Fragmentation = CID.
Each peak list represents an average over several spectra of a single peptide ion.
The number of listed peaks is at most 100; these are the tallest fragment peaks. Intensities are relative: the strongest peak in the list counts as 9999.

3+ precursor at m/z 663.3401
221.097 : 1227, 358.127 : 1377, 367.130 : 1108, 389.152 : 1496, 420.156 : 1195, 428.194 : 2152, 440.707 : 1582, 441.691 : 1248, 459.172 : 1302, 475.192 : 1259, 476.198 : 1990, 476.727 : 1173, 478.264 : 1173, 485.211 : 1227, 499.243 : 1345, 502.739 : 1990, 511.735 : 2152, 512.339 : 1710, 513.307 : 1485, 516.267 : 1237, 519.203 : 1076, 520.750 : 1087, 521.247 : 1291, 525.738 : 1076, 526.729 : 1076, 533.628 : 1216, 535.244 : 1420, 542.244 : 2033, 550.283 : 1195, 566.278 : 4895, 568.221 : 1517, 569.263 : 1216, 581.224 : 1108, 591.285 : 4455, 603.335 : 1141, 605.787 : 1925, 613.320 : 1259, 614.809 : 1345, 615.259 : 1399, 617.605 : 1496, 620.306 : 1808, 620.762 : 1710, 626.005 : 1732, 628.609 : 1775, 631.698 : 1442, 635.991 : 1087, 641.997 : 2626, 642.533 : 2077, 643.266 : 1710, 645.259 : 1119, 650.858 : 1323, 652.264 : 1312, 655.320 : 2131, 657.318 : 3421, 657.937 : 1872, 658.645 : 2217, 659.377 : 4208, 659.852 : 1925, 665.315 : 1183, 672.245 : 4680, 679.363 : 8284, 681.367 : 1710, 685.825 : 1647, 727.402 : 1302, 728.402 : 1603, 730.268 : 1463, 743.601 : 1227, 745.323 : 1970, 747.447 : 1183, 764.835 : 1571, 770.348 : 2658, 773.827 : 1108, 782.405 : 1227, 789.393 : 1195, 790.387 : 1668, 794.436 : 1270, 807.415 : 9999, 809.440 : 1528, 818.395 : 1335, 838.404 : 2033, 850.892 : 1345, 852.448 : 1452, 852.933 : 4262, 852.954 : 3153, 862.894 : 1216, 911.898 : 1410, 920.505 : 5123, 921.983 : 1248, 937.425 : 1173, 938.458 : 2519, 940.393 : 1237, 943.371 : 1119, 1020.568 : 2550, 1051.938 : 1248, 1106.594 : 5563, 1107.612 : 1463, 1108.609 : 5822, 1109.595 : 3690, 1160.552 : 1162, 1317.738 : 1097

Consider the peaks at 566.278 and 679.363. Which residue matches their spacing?
The residue matching the gap of 113.085 is leucine or isoleucine (L/I), residue mass 113.084.

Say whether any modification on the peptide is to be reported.
Yes, report oxidation on M1.

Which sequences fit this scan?
M[Oxidation]HYSHPISVLQLDYLR (confidence 99%)

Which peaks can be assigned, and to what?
{"b2-CH4SO": 221.10, "a3": 420.16, "b7²⁺": 441.69, "b8-H2O²⁺": 476.20, "b8²⁺": 485.21, "b9-H2O²⁺": 525.74, "y4": 566.28, "b10²⁺": 591.29, "parent-CH4SO³⁺": 642.00, "b11²⁺": 655.32, "parent-H2O³⁺": 657.32, "b5": 672.25, "y5": 679.36, "y12²⁺": 727.40, "y6-H2O": 789.39, "y6-NH3": 790.39, "y6": 807.42, "b14²⁺": 850.89, "y14²⁺": 852.45, "y7": 920.51, "y9": 1106.59, "y9 iso1": 1107.61}

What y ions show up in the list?
y4, y5, y6, y7, y9, y12 and y14.